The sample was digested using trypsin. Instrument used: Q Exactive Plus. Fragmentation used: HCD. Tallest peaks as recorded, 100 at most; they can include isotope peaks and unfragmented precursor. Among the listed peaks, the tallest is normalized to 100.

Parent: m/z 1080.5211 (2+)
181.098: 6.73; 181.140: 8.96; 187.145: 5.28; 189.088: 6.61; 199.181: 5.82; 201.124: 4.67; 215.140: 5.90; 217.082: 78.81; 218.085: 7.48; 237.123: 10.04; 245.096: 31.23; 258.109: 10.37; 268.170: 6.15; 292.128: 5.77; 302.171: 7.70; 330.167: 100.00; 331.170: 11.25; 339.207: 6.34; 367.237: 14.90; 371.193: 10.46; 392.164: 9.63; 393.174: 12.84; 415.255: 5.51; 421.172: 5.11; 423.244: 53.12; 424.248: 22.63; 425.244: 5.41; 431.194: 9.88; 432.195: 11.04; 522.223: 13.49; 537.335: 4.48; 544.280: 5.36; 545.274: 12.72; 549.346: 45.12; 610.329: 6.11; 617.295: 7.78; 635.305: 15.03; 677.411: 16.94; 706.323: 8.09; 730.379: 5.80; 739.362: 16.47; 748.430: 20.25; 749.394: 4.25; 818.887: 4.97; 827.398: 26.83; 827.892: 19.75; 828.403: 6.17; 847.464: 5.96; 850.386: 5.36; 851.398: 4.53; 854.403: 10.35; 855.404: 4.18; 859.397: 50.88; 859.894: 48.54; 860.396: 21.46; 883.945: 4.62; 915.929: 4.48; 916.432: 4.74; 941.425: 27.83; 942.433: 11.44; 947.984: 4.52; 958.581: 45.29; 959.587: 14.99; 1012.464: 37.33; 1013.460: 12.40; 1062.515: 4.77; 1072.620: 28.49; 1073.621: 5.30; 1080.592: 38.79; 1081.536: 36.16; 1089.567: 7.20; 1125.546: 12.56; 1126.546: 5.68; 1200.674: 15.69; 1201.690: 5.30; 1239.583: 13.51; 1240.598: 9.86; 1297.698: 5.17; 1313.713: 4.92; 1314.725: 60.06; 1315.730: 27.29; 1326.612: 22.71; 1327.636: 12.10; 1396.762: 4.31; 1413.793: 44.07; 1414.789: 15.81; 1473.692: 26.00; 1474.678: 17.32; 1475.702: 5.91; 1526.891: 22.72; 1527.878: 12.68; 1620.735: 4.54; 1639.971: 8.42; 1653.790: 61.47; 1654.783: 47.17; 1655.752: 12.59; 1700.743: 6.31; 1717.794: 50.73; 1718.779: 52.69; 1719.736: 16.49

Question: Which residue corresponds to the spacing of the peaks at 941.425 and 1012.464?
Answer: Here the gap is 71.039, a match for alanine (A) with its residue mass of 71.037.

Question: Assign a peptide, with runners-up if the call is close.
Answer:
1. SEIIPM(+15.99)FSNLASDEQDSVR(+6.02), 0.99

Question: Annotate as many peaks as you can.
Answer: 330.17 [b3], 217.08 [b2], 1653.79 [y15-CH4SO], 859.40 [y15++], 1717.79 [y15], 859.89 [y15++ iso1], 1654.78 [y15-CH4SO iso1], 1012.46 [y9], 941.43 [y8], 827.40 [y15-CH4SO++], 1473.69 [y13], 1326.61 [y12], 860.40 [y15++ iso2], 739.36 [y6], 367.24 [y3], 1239.58 [y11], 1125.55 [y10], 1013.46 [y9 iso1], 942.43 [y8 iso1], 331.17 [b3 iso1], 854.40 [y7], 392.16 [int. PM(+15.99)F], 181.14 [y1], 706.32 [int. PM(+15.99)FSNL], 302.17 [a3], 218.09 [b2 iso1], 189.09 [a2], 1700.74 [y15-NH3], 610.33 [y5], 1126.55 [y10 iso1], 425.24 [b4-H2O], 850.39 [y15-H2O++], 916.43 [y16++ iso1], 1620.74 [y14], 915.93 [y16++], 855.40 [y7 iso1]

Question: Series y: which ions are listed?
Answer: y1, y3, y5, y6, y7, y8, y9, y10, y11, y12, y13, y14, y15 and y16.

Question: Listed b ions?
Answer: b2 and b3.

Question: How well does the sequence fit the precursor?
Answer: Calculated m/z 1080.5147 implies an error of +5.9 ppm.